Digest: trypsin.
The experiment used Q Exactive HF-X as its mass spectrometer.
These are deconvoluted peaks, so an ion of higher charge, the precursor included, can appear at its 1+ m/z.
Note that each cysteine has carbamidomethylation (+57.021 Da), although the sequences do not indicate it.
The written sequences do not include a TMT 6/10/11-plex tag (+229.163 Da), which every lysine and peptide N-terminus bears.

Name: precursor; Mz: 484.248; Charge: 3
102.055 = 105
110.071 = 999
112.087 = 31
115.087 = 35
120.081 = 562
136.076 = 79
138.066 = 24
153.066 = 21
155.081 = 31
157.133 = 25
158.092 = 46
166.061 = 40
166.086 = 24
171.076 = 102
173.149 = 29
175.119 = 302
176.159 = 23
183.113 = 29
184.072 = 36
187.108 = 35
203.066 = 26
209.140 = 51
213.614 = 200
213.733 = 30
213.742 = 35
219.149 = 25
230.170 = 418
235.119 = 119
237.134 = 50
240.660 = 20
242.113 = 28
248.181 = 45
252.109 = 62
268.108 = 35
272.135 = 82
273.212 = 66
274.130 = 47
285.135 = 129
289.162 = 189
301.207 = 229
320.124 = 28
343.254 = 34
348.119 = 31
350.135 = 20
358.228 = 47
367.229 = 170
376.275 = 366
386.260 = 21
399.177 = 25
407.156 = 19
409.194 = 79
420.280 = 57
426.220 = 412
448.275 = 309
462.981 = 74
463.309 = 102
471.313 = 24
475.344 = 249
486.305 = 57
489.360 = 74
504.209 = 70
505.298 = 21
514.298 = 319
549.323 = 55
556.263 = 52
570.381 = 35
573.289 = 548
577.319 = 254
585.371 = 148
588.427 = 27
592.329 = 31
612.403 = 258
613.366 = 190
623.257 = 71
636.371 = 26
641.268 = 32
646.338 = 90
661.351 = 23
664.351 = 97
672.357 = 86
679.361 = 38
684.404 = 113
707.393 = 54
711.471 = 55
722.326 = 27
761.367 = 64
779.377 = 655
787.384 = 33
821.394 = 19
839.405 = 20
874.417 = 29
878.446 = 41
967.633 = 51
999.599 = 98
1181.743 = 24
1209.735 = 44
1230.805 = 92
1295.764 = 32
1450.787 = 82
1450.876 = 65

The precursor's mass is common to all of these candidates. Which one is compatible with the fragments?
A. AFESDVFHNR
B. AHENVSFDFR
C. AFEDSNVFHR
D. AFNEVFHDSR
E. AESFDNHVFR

Option A.

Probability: 0.99
Annotated peaks:
102.055,imm E
110.071,imm H
112.087,imm R-NH3
120.081,imm F
158.092,y1-NH3
175.119,y1
203.066,internal SD
213.614,y3++
230.170,tag ion
252.109,internal HN
272.135,y2-NH3
273.212,a1
285.135,internal FH
289.162,y2
301.207,b1
399.177,internal FHN
409.194,y3-NH3
420.280,a2
426.220,y3
448.275,b2
549.323,a3
556.263,y4-NH3
573.289,y4
577.319,b3
646.338,b4-H2O
664.351,b4
672.357,y5
761.367,b5-H2O
779.377,b5
787.384,y6
874.417,y7
878.446,b6